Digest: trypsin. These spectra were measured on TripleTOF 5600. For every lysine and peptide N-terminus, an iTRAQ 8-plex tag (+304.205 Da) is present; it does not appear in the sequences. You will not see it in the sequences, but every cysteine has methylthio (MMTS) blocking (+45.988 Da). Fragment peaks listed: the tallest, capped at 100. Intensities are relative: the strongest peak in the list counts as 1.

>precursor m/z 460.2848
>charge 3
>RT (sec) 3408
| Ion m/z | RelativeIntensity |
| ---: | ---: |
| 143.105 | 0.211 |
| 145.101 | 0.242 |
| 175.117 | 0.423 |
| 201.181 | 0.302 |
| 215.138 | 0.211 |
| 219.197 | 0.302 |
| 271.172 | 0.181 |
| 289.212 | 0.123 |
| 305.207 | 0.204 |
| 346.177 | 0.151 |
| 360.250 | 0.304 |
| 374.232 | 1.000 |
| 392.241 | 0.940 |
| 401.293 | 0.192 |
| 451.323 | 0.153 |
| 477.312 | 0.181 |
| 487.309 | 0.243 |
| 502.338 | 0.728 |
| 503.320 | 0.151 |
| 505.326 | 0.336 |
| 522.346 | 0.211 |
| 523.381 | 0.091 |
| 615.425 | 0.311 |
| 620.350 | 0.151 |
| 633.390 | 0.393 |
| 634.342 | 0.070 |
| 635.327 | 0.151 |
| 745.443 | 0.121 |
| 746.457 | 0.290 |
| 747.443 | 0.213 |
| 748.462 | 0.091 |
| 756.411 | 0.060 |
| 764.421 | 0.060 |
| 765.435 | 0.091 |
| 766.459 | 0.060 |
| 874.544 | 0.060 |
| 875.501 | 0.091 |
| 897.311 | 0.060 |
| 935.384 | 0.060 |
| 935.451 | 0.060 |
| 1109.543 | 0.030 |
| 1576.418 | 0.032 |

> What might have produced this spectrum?
SIQMLTLLR, 99%

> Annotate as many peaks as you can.
392.241 -> b_1 | 502.338 -> y_4 | 175.117 -> y_1 | 633.390 -> b_3 | 505.326 -> b_2 | 615.425 -> y_5 | 746.457 -> y_6 | 487.309 -> b_2-H2O | 215.138 -> int(LT) | 401.293 -> y_3 | 271.172 -> y_2-NH3 | 346.177 -> int(MLT) | 764.421 -> b_4

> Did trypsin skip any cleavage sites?
None.

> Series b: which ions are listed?
b1, b2, b3 and b4.

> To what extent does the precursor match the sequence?
The m/z calculates to 460.2846, so the error is +0.4 ppm.

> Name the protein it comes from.
Transmembrane emp24 domain-containing protein 1 (TMED1, Q13445), residues 168 to 176.